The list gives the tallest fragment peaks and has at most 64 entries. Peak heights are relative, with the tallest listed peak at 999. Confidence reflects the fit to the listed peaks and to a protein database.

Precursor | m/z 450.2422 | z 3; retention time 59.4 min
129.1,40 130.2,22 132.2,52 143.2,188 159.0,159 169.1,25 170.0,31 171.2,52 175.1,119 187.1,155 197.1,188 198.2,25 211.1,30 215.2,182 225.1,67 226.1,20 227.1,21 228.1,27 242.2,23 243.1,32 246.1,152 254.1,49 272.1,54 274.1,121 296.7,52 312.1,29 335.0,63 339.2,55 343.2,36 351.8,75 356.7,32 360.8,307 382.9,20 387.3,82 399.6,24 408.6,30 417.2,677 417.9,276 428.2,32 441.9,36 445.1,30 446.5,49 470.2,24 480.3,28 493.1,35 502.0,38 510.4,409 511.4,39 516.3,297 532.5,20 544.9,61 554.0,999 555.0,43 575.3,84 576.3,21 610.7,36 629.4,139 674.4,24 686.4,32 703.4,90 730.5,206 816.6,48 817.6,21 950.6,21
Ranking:
1. ELSWLQFNRR	99%
Modifications: none
Calculated monoisotopic mass: 1347.7048 Da
Precursor error: +0.0 ppm
Share of listed intensity explained: 54%
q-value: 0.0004
Observed mass: 1347.705 Da
Residues the ladder does not order: E1-L2, Q6-R9
Peak identities:
m/z 175.1: y1+ +R
m/z 360.8: y5++
m/z 417.2: y6++ +L
m/z 510.4: y7++ +W
m/z 554.0: y8++ +S
m/z 243.1: b2+ +EL
m/z 516.3: b4+ +SW
m/z 629.4: b5+ +L
m/z 575.3: y4-NH3+
m/z 703.4: y5-NH3+
m/z 215.2: a2+
m/z 159.0: imm(W)
m/z 576.3: y4-NH3+ isotope

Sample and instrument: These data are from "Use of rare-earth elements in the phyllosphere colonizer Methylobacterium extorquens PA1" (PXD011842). Sampled organism(s): Methylorubrum extorquens PA1. The proteins were cleaved with trypsin. Spectra were recorded on Orbitrap Fusion using HCD fragmentation. MS2 resolution: low (0.5 m/z tolerance).